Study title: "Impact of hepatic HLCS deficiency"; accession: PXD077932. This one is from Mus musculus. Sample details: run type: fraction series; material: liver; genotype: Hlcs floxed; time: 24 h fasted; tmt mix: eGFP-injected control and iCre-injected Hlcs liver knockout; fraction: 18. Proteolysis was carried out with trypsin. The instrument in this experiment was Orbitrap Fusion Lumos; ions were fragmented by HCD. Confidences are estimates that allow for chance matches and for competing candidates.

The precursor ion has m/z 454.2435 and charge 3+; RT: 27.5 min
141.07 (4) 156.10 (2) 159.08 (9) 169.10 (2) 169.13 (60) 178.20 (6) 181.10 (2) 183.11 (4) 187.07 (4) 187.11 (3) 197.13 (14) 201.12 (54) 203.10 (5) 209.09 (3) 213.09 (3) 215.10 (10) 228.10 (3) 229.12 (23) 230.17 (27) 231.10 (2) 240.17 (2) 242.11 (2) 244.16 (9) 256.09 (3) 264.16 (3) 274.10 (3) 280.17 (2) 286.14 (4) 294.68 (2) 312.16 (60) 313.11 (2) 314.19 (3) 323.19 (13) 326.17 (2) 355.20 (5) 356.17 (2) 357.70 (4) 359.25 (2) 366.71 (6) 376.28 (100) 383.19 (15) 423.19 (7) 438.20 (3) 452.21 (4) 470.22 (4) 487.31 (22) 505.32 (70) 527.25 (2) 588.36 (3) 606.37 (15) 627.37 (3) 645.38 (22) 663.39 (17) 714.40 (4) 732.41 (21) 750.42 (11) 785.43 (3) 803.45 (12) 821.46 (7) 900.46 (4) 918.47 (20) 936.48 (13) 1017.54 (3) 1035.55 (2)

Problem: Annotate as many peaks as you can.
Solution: {"y1": 376.28, "y2": 505.32, "y3": 606.37, "y4": 663.39, "y5": 750.42, "y6": 821.46, "y7": 936.48, "y8": 1035.55, "b2": 229.12, "b3": 326.17, "y1-NH3": 359.25, "y2-H2O": 487.31, "y2-H2O++": 244.16, "y3-H2O": 588.36, "y3-H2O++": 294.68, "y4-H2O": 645.38, "y4-H2O++": 323.19, "y5-H2O": 732.41, "y5-H2O++": 366.71, "y6-H2O": 803.45, "y7-H2O": 918.47, "y8-H2O": 1017.54, "a2": 201.12, "int. AS-H2O": 141.07, "int. AS": 159.08, "int. PV-CO": 169.13, "int. DA": 187.07, "int. VD-CO": 187.11, "int. PV": 197.13, "int. TE-CO": 203.10, "int. TE-H2O": 213.09, "int. VD": 215.10, "int. TE": 231.10, "int. DAS-H2O": 256.09, "int. DAS": 274.10, "int. VDA": 286.14, "int. PVD": 312.16, "int. PVDA": 383.19, "int. PVDAS": 470.22, "int. PVDASG": 527.25, "whole tag": 230.17}

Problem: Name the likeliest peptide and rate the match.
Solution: VEPVDASGTEK[+229.1629] - secure, 99%